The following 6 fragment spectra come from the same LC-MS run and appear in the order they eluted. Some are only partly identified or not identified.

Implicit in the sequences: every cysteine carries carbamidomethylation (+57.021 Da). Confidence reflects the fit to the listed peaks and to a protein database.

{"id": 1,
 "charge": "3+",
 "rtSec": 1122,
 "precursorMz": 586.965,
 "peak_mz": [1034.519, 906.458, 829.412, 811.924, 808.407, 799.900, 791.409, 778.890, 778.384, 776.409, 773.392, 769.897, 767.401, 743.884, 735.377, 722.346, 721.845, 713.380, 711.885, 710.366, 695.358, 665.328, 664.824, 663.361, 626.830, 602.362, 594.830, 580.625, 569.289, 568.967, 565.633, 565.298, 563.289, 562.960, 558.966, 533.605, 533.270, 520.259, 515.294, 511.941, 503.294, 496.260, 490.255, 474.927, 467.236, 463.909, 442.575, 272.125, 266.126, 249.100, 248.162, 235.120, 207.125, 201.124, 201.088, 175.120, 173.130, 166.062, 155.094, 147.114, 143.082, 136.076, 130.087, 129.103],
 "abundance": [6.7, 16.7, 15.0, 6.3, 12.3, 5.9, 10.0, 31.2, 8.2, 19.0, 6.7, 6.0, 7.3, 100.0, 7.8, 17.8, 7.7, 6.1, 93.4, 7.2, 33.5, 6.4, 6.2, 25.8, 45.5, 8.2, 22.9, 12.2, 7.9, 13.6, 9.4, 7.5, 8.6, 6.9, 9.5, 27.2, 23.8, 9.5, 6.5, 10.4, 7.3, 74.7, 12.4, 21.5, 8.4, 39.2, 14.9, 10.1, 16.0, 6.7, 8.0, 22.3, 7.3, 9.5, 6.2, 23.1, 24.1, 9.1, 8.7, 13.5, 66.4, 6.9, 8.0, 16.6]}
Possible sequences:
- AAEPHSRPYM(+15.99)VSLQR selected as M+1, very likely
Cleavages seen: 7 of 14
Organism: Equus caballus
Precursor neutral mass: 1757.873 Da (M+1 peak)
Interpreted peaks:
136.076: immonium Y
143.082: b_2
175.120: y_1
272.125: b_3
496.260: y_8-H2O++
503.294: y_4
565.298: prec-CH4SO+++
565.633: prec-CH4SO+++ iso1
580.625: prec-H2O+++
594.830: y_10-CH4SO++
602.362: y_5
626.830: y_10++
663.361: y_11-CH4SO++
695.358: y_11++
711.885: y_12-CH4SO++
735.377: y_12-NH3++
743.884: y_12++
776.409: y_13-CH4SO++
799.900: y_13-NH3++
808.407: y_13++

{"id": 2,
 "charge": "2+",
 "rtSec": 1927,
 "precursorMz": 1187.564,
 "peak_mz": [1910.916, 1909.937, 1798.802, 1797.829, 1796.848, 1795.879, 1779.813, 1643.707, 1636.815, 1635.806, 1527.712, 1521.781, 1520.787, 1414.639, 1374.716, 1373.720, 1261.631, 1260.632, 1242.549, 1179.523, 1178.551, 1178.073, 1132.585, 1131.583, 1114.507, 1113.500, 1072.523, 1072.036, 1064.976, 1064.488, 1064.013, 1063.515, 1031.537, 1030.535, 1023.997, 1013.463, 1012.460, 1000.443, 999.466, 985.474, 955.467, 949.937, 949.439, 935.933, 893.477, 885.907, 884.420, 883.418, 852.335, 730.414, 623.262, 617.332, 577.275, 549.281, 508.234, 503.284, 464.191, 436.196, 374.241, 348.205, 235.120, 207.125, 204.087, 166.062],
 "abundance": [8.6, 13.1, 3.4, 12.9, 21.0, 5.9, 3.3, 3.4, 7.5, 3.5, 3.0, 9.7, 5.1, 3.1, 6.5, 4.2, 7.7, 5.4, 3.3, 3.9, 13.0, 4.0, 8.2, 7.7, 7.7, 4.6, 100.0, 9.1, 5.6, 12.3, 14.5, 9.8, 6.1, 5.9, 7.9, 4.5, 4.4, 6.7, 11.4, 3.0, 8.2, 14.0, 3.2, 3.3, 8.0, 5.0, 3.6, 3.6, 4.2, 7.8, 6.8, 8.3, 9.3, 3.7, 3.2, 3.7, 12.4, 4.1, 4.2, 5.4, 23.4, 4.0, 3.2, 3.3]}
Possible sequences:
- NDPHLCDFLETHYLNEQVK selected as M+2, near certain
Cleavages seen: 14 of 18
Precursor neutral mass: 2373.113 Da (M+2 peak)
Interpreted peaks:
348.205: internal-PHL
374.241: y_3
436.196: a_4
464.191: b_4
503.284: y_4
508.234: internal-PHLC
549.281: a_5
577.275: b_5
617.332: y_5
623.262: internal-PHLCD
730.414: y_6
852.335: b_7
893.477: y_7
1030.535: y_8
1031.537: y_8 iso1
1063.515: y_17-NH3++
1064.013: y_17-NH3++ iso1
1113.500: b_18++
1131.583: y_9
1132.585: y_9 iso1
1260.632: y_10
1261.631: y_10 iso1
1373.720: y_11
1374.716: y_11 iso1
1520.787: y_12
1521.781: y_12 iso1
1635.806: y_13
1636.815: y_13 iso1

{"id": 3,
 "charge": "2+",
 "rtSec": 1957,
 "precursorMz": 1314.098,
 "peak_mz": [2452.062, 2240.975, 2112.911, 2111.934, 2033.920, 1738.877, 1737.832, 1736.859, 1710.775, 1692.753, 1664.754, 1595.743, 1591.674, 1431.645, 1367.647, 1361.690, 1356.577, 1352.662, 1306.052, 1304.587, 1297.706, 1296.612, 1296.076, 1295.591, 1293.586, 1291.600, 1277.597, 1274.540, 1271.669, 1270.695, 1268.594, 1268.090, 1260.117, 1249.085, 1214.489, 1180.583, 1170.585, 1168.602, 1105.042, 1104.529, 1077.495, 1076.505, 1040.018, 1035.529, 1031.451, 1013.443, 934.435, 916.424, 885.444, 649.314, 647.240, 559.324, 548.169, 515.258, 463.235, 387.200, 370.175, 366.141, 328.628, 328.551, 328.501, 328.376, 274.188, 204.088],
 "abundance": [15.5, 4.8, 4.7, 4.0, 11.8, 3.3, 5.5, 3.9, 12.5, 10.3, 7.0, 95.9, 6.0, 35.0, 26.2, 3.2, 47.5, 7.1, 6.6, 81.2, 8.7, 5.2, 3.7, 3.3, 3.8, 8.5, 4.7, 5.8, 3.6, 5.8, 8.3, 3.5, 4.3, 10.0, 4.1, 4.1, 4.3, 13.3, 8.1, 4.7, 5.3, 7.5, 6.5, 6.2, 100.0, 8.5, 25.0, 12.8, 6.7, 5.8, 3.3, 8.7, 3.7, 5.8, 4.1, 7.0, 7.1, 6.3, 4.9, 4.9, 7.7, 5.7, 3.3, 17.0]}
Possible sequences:
- ECEEVIRN(+0.98)GGETSEMYLIQPDR selected as M+1, likely
Precursor neutral mass: 2626.181 Da (M+1 peak)
Interpreted peaks:
370.175: y_3-NH3
387.200: y_3
515.258: y_4
548.169: b_4
647.240: b_5
916.424: b_7
1013.443: b_8-H2O
1031.451: b_8
1035.529: y_8
1040.018: y_18++
1104.529: y_19++
1249.085: y_21++
1274.540: b_11
1304.587: prec-H2O++
1352.662: y_11
1591.674: b_14
1595.743: y_14
1692.753: y_15-H2O
1710.775: y_15
2111.934: b_18
2452.062: b_21

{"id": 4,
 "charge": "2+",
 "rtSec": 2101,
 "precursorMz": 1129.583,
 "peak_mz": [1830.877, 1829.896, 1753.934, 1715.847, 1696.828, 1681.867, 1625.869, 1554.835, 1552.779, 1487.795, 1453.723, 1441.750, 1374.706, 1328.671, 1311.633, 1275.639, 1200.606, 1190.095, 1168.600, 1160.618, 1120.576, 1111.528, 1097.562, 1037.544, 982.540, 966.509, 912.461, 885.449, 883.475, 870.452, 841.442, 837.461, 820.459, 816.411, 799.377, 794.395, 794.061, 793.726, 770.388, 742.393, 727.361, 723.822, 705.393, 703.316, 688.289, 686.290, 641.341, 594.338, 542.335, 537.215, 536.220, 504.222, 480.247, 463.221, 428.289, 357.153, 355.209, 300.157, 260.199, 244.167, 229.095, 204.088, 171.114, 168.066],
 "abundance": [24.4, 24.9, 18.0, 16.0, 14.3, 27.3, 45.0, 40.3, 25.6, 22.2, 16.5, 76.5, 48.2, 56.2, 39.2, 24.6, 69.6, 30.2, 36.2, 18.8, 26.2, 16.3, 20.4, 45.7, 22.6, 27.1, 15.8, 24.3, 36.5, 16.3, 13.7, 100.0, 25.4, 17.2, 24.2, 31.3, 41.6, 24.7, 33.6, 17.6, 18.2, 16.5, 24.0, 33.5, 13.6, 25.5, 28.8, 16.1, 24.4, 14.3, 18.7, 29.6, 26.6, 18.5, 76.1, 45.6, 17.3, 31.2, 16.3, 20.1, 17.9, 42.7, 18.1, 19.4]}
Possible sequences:
- NNQFQALLQYAEPVSAQHAK selected as M+1, near certain
Cleavages seen: 13 of 19
Precursor neutral mass: 2257.151 Da (M+1 peak)
Interpreted peaks:
229.095: b_2
355.209: y_3
357.153: b_3
504.222: b_4
641.341: y_6
686.290: b_6-NH3
703.316: b_6
799.377: b_7-NH3
816.411: b_7
837.461: y_8
912.461: b_8-NH3
966.509: y_9
1037.544: y_10
1200.606: y_11
1311.633: y_12-NH3
1328.671: y_12
1441.750: y_13
1554.835: y_14
1625.869: y_15
1753.934: y_16

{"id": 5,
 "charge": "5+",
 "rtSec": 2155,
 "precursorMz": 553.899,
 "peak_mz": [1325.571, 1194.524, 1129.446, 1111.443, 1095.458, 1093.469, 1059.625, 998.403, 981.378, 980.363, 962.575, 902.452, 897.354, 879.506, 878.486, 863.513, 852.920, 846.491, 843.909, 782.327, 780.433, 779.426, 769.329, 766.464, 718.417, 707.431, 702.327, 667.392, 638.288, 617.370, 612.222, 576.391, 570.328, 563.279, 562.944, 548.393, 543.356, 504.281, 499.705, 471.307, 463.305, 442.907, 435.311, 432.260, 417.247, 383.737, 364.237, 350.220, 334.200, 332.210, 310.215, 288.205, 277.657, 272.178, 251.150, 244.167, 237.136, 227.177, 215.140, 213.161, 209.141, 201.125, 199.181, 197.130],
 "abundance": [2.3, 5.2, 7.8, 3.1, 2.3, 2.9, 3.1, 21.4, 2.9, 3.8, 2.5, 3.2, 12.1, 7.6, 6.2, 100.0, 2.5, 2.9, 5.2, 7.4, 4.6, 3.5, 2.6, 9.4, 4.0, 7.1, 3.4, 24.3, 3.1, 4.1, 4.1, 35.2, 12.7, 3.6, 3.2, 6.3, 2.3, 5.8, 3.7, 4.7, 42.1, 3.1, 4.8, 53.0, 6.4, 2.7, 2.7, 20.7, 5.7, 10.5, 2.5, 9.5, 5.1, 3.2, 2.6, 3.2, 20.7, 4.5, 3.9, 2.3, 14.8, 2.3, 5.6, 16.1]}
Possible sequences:
- HVILLMTDGLHNMGGDPVPVIHEIR selected as M+2, near certain
Cleavages seen: 13 of 24
Organism: Equus caballus
Precursor neutral mass: 2764.459 Da (M+2 peak)
Interpreted peaks:
197.130: internal-PV
199.181: internal-IL-CO
209.141: a_2
213.161: internal-VI
227.177: internal-IL
237.136: b_2
251.150: internal-LH
277.657: y_4++
288.205: y_2
310.215: internal-PVI
332.210: b_3-H2O
334.200: y_5++
350.220: b_3
383.737: y_6++
417.247: y_3
432.260: y_7++
435.311: a_4
463.305: b_4
548.393: a_5
576.391: b_5
667.392: y_5
707.431: b_6
766.464: y_6
843.909: b_16-H2O++
846.491: y_7-NH3
852.920: b_16++
863.513: y_7
962.575: y_8

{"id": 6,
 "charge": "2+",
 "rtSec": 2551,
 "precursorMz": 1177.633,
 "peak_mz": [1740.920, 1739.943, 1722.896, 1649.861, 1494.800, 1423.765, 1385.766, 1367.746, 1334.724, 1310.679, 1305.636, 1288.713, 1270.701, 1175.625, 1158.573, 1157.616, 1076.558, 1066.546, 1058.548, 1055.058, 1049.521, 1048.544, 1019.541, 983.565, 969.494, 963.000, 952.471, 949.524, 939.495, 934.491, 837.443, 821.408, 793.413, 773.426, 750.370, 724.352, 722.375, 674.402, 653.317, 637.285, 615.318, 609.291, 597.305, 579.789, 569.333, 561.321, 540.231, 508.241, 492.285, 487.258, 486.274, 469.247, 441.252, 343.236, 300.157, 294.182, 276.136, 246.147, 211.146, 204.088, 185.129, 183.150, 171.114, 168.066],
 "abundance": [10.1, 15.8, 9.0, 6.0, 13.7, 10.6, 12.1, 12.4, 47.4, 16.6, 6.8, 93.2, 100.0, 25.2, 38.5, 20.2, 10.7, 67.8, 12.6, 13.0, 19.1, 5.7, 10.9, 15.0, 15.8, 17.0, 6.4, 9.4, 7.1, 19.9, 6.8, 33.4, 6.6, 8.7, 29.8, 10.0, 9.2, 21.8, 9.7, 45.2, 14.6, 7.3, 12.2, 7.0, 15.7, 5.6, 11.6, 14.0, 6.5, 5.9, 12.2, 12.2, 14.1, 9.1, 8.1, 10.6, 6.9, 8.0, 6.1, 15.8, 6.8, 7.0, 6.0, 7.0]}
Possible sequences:
- EPLFQPQVHVLPPPSEELALN, near certain
Cleavages seen: 10 of 20
Precursor neutral mass: 2353.251 Da
Interpreted peaks:
183.150: internal-PL-CO
185.129: internal-LA
211.146: internal-PL
246.147: y_2
276.136: internal-FQ
300.157: y_3-NH3
469.247: b_4-H2O
486.274: internal-PLFQ
487.258: b_4
508.241: internal-PPPSE
540.231: internal-PPSEE
561.321: internal-PQVHV
597.305: b_5-H2O
615.318: b_5
637.285: internal-PPPSEE
653.317: internal-PPSEEL
674.402: internal-PQVHVL
939.495: b_8
952.471: y_9-NH3
963.000: b_17++
969.494: y_9
1019.541: b_18++
1048.544: y_10-H2O
1049.521: y_10-NH3
1055.058: b_19++
1058.548: b_9-H2O
1066.546: y_10
1076.558: b_9
1157.616: b_10-H2O
1175.625: b_10
1270.701: b_11-H2O
1288.713: b_11
1367.746: b_12-H2O
1385.766: b_12
1739.943: y_16

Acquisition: Sample origin: Equus caballus. The study asks how the protein composition of airway mucus changes in equine asthma. Mucus was isolated from bronchoalveolar lavage fluid of healthy horses and of horses with mild to moderate or severe asthma, mostly in technical triplicate, and quantified by label-free proteomics. Alcian Blue precipitation of mucus from cell-free BALF, resolubilisation, dialysis, FASP with Lys-C/trypsin digestion, C18 StageTip desalting; nano-LC (PepMap C18, 50 cm) on Q Exactive HF, data-dependent top-15, label-free quantification. Enzyme used for proteolysis: trypsin. Acquired on Q Exactive HF with HCD.